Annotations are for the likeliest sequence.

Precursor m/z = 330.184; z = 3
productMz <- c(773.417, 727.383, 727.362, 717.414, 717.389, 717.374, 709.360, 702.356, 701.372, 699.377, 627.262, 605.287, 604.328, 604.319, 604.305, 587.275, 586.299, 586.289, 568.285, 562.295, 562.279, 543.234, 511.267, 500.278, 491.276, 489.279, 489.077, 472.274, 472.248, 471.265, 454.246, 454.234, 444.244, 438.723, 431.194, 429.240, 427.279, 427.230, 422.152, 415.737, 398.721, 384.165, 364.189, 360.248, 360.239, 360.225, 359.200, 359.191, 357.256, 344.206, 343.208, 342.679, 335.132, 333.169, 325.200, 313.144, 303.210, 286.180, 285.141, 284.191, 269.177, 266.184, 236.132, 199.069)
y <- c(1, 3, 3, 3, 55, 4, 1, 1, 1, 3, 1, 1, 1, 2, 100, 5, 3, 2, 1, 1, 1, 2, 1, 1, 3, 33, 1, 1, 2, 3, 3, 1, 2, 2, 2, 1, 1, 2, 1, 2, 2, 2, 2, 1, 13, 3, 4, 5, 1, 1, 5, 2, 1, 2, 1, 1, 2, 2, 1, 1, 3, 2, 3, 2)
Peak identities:
303.210: y2
343.208: y3-NH3
359.200: y6++
360.239: y3
398.721: b8-H2O++
415.737: y7++
444.244: y8++
471.265: y4-H2O
472.248: y4-NH3
472.274: a5
489.279: y4
500.278: b5
586.299: y5-H2O
587.275: y5-NH3
604.305: y5
699.377: y6-H2O
717.389: y6
Ranked matches:
1. TGLIDEGKR [99%]
Modifications: none
Molecular formula: C41H73N13O15
Theoretical neutral mass: 987.5349 Da
Intensity explained: 73%
Cleavages seen: 7 of 8
Source protein: Dihydromethanophenazine:CoB--CoM heterodisulfide reductase subunit D (NEF87_004857, A0ABY6HYH4)
Species: Candidatus Lokiarchaeum

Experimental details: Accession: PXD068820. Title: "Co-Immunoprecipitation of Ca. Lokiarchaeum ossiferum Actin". Sample source (organism): Candidatus Lokiarchaeum ossiferum. Experimental condition: material: formaldehyde-crosslinked cell lysate; treatment: anti-Lokiactin antibody pull-down; extract: immunoprecipitation, on-bead digest. Proteins were digested with trypsin. The experiment used timsTOF HT as its mass spectrometer.